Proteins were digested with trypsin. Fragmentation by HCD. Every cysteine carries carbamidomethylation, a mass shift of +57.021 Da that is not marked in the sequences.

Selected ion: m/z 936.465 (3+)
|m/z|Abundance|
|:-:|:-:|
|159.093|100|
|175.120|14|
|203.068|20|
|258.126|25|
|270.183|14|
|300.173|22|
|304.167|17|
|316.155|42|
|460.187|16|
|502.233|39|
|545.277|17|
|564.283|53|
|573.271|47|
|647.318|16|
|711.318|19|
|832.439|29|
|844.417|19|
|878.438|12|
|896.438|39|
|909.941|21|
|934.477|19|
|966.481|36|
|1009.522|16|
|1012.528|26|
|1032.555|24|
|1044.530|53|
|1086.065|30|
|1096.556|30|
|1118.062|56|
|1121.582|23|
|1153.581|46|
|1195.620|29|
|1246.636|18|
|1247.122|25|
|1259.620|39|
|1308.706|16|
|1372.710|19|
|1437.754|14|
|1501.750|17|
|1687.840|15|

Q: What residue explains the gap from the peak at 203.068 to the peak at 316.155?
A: A difference of 113.087 is observed; it matches leucine or isoleucine (L/I), residue mass 113.084.

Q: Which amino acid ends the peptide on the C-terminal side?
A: It is arginine (R).

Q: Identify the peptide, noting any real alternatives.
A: SDIWAFGVLMWEIYSLGKM[Oxidation]PYER (prob. 0.99)

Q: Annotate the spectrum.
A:
- 159.093: immonium W
- 175.120: y1
- 203.068: b2
- 258.126: internal-WA
- 270.183: internal-GVL
- 300.173: internal-IW
- 304.167: y2
- 316.155: b3
- 502.233: b4
- 545.277: a5
- 564.283: y4
- 573.271: b5
- 647.318: y5-CH4SO
- 711.318: y5
- 832.439: y7-CH4SO
- 844.417: y13^2+
- 896.438: y7
- 909.941: y14^2+
- 934.477: y15-CH4SO^2+
- 966.481: y15^2+
- 1009.522: y8
- 1012.528: y17-CH4SO^2+
- 1032.555: y9-CH4SO
- 1044.530: y17^2+
- 1086.065: y18-CH4SO^2+
- 1096.556: y9
- 1118.062: y18^2+
- 1121.582: y19-CH4SO^2+
- 1153.581: y19^2+
- 1195.620: y10-CH4SO
- 1259.620: y10
- 1308.706: y11-CH4SO
- 1372.710: y11
- 1437.754: y12-CH4SO
- 1501.750: y12
- 1687.840: y13

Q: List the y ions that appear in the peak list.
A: y1, y2, y4, y5, y7, y8, y9, y10, y11, y12, y13, y14, y15, y17, y18 and y19.